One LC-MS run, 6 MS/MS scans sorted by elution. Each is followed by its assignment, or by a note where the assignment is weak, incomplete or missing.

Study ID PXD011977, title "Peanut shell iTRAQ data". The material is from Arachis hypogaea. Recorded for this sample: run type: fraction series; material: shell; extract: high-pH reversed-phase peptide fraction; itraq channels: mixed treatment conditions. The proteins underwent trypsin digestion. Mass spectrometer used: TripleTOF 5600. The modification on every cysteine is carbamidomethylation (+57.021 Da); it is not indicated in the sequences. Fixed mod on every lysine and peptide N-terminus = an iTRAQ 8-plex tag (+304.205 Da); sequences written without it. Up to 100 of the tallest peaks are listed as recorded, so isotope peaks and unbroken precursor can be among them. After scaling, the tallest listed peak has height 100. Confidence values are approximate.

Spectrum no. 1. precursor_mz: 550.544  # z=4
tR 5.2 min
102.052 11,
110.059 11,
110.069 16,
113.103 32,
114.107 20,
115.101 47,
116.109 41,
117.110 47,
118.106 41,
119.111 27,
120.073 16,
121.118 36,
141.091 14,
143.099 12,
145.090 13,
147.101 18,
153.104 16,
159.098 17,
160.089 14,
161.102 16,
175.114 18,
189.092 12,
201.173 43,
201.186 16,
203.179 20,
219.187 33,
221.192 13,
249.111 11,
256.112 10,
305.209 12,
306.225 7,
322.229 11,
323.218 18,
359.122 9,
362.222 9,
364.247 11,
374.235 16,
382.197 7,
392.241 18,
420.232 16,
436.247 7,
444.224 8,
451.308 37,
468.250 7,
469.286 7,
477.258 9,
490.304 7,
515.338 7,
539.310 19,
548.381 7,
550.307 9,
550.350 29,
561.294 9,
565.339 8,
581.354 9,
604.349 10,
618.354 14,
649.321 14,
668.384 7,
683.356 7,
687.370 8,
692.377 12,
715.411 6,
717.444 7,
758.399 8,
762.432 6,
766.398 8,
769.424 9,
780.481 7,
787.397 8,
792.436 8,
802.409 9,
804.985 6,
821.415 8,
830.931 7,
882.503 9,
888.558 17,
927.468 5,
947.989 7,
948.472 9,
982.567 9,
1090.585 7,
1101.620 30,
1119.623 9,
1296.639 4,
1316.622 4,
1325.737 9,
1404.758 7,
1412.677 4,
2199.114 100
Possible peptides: unidentified
Measured neutral mass: 2198.147 Da

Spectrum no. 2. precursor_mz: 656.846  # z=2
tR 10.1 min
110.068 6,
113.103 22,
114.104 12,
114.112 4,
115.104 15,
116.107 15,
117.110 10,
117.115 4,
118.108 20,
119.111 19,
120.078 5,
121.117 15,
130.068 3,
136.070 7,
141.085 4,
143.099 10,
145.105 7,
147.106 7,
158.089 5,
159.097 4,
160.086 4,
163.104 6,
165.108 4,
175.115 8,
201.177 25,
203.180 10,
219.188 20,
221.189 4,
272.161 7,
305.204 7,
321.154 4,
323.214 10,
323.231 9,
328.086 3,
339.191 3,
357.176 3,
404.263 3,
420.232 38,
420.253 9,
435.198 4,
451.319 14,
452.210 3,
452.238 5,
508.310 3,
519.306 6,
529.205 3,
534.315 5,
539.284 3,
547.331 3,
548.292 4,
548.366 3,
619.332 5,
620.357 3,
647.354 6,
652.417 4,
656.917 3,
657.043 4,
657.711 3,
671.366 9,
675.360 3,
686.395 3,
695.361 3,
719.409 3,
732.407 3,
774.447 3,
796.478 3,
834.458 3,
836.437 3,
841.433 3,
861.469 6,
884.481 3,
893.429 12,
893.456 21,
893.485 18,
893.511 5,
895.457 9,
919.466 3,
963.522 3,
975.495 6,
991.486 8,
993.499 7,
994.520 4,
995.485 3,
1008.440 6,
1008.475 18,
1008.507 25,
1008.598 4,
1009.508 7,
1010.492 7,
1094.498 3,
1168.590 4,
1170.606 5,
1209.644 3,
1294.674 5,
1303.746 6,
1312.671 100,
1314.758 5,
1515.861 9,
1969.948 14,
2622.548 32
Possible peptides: unassigned
Measured neutral mass: 1311.677 Da

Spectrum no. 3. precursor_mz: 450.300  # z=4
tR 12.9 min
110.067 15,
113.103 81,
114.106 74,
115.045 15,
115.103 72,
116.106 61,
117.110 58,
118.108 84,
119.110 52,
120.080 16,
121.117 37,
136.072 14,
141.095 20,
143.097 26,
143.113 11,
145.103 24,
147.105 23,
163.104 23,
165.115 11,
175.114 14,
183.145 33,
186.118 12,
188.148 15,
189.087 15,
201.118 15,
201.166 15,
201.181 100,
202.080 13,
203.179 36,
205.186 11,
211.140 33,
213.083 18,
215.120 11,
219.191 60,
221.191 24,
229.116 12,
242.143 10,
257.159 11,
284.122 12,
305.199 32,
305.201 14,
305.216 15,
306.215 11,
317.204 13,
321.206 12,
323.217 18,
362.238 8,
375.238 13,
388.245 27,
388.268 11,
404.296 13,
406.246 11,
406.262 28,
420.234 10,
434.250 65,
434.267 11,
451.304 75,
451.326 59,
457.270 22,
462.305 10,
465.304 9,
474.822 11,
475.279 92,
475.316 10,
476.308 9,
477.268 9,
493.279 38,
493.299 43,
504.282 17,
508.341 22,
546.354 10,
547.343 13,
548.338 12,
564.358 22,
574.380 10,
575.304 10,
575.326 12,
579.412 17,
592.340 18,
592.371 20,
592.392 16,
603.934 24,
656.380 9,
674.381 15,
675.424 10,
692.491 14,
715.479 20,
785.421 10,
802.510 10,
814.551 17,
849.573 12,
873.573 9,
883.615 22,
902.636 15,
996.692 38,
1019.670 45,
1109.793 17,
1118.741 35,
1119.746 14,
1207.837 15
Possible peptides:
* TSVPLLKK, moderate, 70%
Measured neutral mass: 1797.171 Da
Marked peaks: 475.279 = b2-18, 118.108 = reporter, 113.103 = reporter, 114.106 = reporter, 115.103 = reporter, 116.106 = reporter, 117.110 = reporter, 119.110 = reporter, 493.299 = b2, 996.692 = y3, 121.117 = reporter, 406.262 = b1, 603.934 = y5^2, 564.358 = a3, 883.615 = y2, 592.371 = b3, 1109.793 = y4, 305.216 = intact tag, 802.510 = b5, 465.304 = a2

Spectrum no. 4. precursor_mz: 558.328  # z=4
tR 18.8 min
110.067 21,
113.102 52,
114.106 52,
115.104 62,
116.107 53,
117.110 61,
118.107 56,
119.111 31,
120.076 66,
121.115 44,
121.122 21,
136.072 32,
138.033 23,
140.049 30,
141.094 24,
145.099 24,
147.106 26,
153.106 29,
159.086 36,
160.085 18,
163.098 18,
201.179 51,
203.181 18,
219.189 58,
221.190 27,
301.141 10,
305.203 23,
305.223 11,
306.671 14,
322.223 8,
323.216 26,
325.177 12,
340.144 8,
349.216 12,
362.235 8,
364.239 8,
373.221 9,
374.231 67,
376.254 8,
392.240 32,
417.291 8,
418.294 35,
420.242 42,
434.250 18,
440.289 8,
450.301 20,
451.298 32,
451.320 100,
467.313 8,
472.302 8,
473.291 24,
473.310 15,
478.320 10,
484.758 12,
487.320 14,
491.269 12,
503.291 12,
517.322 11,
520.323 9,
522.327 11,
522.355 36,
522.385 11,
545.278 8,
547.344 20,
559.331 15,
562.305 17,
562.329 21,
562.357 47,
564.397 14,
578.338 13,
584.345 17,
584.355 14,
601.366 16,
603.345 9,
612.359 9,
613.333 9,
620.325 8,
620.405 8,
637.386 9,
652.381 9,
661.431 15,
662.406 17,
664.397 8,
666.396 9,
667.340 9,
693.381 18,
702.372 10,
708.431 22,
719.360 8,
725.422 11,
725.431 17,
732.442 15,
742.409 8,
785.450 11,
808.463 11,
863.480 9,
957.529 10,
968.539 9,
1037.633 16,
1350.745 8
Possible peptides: no peptide assigned
Measured neutral mass: 2229.283 Da

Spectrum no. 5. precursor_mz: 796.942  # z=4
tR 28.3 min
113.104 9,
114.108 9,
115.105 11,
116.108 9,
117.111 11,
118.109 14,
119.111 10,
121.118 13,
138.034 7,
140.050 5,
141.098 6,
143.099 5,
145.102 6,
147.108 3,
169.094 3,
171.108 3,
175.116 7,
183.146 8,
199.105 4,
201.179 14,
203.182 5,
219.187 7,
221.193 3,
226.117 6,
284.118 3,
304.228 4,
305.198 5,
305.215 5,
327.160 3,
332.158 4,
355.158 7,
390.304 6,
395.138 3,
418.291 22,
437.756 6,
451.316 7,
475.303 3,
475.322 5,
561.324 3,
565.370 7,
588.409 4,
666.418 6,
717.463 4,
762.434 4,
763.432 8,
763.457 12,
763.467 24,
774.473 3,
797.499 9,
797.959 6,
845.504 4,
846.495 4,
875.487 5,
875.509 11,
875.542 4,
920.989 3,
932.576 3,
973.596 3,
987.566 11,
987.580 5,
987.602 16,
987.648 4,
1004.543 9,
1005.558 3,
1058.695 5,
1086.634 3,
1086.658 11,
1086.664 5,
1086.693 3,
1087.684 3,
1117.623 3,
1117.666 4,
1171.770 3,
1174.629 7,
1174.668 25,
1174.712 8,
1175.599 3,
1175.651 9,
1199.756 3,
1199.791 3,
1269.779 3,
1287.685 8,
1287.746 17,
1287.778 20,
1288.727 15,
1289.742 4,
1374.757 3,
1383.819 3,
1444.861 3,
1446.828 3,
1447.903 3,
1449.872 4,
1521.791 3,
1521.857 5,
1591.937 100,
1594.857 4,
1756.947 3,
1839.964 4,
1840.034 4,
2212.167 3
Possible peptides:
* IHRVYVVDDDGNLQGLITLRDIISR, weak, 50%
Measured neutral mass: 3183.739 Da
Marked peaks: 418.291 = b1, 118.109 = reporter, 121.118 = reporter, 117.111 = reporter, 115.105 = reporter, 119.111 = reporter, 113.104 = reporter, 116.108 = reporter, 114.108 = reporter, 175.116 = y1, 390.304 = a1, 1086.664 = y9, 1199.756 = y10, 973.596 = b5, 2212.167 = b17

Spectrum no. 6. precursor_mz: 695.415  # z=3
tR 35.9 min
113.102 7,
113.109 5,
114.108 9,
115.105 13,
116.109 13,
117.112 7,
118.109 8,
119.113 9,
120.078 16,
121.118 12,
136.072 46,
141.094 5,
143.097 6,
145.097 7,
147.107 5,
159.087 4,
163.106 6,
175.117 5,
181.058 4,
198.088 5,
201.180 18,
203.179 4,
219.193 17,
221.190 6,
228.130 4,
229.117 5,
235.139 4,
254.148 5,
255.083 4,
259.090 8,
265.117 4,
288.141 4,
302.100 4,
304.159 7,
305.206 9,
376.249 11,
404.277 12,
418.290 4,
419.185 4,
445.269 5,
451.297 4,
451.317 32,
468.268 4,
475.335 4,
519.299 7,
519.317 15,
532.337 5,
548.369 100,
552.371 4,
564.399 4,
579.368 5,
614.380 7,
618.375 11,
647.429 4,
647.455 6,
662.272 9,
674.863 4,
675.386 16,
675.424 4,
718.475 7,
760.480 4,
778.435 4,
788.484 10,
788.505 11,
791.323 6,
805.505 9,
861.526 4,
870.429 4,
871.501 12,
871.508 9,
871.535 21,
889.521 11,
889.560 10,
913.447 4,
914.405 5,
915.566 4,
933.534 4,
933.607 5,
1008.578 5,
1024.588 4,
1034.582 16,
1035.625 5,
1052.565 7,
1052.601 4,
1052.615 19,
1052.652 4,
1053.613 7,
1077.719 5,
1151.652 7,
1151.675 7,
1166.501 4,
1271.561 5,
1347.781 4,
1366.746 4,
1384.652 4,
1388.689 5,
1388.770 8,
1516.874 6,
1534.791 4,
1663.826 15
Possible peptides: no peptide assigned
Measured neutral mass: 2083.223 Da